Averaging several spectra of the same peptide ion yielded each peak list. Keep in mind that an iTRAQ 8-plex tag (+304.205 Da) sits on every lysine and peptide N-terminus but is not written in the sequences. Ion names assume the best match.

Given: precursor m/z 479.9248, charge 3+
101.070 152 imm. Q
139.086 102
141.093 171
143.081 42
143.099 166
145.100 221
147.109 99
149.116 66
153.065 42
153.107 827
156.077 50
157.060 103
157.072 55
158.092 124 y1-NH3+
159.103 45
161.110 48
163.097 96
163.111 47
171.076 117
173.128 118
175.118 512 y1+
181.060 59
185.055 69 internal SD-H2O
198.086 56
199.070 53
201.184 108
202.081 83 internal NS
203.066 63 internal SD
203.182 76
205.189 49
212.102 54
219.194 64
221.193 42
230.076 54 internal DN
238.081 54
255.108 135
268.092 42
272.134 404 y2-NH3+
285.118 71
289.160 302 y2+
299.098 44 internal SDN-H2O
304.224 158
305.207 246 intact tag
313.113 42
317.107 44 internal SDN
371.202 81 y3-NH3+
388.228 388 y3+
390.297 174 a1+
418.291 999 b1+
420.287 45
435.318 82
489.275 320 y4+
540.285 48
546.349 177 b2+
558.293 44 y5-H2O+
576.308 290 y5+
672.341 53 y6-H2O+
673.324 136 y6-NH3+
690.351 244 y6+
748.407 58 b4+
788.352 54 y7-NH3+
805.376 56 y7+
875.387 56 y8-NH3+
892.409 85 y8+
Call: LQSDNSTVNR (0.99)
PTMs: only the fixed ones; Formula: C51[13C]7H100N19[15N]O22

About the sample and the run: The sample was taken from Arabidopsis thaliana. Peptide fragmentation: HCD.